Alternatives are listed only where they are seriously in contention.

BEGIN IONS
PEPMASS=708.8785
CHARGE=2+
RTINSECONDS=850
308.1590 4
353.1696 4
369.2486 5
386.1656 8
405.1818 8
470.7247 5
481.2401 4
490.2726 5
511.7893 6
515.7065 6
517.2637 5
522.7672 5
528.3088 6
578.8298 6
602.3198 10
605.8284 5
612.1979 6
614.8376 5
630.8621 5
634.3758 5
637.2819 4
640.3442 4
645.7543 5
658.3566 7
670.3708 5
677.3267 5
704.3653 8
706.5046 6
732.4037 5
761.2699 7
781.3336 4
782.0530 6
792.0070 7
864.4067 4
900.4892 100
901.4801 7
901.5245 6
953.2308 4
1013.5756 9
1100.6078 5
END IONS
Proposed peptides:
* TSQSLPASQTRLQ, probability 99%
Mods: none; Precursor error: +3.9 ppm; Matched intensity: 46%; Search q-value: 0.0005; Source protein: Murinoglobulin-1 (Mug1, P28665); Protein's organism: Mus musculus; Residues the ladder does not order: P6-A7, S8-Q13
Assignments:
y(6)	732.4037
y(8) +PA	900.4892
y(9) +L	1013.5756
y(10) +S	1100.6078
y(11)²⁺ +Q	614.8376
y(12)²⁺ +S	658.3566
b(5)	517.2637
y(11)-H2O²⁺	605.8284
b(4)-H2O	386.1656

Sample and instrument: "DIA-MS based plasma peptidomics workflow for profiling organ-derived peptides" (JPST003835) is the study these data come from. Source species: Mus musculus. Recorded for this sample: material: liver; extract: endogenous peptide extract. Which protease was used? None; the peptides were measured undigested. Instrument: timsTOF HT.